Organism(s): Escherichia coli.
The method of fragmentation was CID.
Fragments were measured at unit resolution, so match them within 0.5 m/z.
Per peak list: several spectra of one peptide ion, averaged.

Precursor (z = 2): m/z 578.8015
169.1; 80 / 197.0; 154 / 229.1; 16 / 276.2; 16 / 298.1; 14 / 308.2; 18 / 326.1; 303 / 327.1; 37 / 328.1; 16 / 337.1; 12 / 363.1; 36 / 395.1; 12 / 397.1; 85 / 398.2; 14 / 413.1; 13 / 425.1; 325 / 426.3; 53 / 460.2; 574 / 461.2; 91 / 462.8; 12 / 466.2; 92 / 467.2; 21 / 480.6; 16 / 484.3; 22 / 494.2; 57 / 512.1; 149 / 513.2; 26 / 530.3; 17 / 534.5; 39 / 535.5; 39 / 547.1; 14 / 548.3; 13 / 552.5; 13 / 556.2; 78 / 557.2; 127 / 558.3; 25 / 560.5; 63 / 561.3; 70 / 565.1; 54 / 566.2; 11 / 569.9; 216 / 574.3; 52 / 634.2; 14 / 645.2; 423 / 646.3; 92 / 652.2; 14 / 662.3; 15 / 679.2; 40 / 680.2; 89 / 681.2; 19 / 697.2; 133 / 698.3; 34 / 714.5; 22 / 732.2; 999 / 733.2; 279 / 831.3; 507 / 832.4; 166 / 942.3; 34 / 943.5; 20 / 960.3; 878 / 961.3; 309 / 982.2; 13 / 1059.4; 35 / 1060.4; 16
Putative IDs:
  PVEVSANPSTR (confidence 0.99)
PTMs: none
Bond coverage: 8 of 10
Taxon: Escherichia coli
Residues the ladder does not order: S9-R11
Ions assigned:
169.1	a2+
197.0	b2+
326.1	b3+
363.1	y3+
397.1	a4+
425.1	b4+
426.3	b4+ M+1
460.2	y4+
461.2	y4+ M+1
494.2	b5-H2O+
512.1	b5+
513.2	b5+ M+1
556.2	y5-H2O+
557.2	y5-NH3+
558.3	y5-NH3+ M+1
565.1	b6-H2O+
566.2	b6-H2O+ M+1
569.9	p-H2O++
574.3	y5+
645.2	y6+
646.3	y6+ M+1
679.2	b7-H2O+
680.2	b7-NH3+
681.2	b7-NH3+ M+1
697.2	b7+
698.3	b7+ M+1
732.2	y7+
733.2	y7+ M+1
831.3	y8+
832.4	y8+ M+1
942.3	y9-H2O+
960.3	y9+
961.3	y9+ M+1
1059.4	y10+
1060.4	y10+ M+1